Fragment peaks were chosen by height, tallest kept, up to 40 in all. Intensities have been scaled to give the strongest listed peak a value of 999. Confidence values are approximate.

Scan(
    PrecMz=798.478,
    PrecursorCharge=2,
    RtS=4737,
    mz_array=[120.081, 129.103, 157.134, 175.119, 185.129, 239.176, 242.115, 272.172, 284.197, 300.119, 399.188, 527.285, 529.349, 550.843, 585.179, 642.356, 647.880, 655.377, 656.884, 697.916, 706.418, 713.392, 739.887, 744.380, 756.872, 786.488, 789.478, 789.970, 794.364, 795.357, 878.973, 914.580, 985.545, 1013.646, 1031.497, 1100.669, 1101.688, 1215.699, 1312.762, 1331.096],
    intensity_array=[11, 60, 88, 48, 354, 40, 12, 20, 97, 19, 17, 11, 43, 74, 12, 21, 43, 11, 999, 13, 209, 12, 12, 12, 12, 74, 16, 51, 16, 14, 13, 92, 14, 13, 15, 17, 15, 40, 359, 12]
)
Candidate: ALVPDSVKKELLQR 99%
Elemental formula: C71H126N20O21; Calculated mass: 1594.9406 Da; Intensity explained: 88%; Protein: Transcription and mRNA export factor ENY2 (ENY2, Q9NPA8); Position in protein: 77-90; Protein's organism: Homo sapiens; Measured neutral mass: 1594.941 Da; Order not shown by the fragments: A1-L2, K9-E10, L11-Q13
Matched peaks: 175.12 (y1); 529.35 (y4); 786.49 (y6); 914.58 (y7); 1013.65 (y8); 550.84 (y9(2+)); 1215.70 (y10); 1312.76 (y11); 656.88 (y11(2+)); 706.42 (y12(2+)); 185.13 (b2); 284.20 (b3); 647.88 (y11-H2O(2+)); 157.13 (a2); 789.48 (precursor-H2O(2+)); 789.97 (precursor-NH3(2+)); 300.12 (int(PDS)); 399.19 (int(VPDS)); 527.29 (int(PDSVK)); 655.38 (int(PDSVKK))

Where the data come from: In terms of species, the sample is from Homo sapiens. Conditions of this sample: strain: K562; material: cytoplasmic fraction; extract: total protein; method: nanoLC-MS/MS Q Exactive Plus, data-dependent; fraction: unfractionated. Enzymatic digestion was performed using trypsin. Fragmentation method: HCD.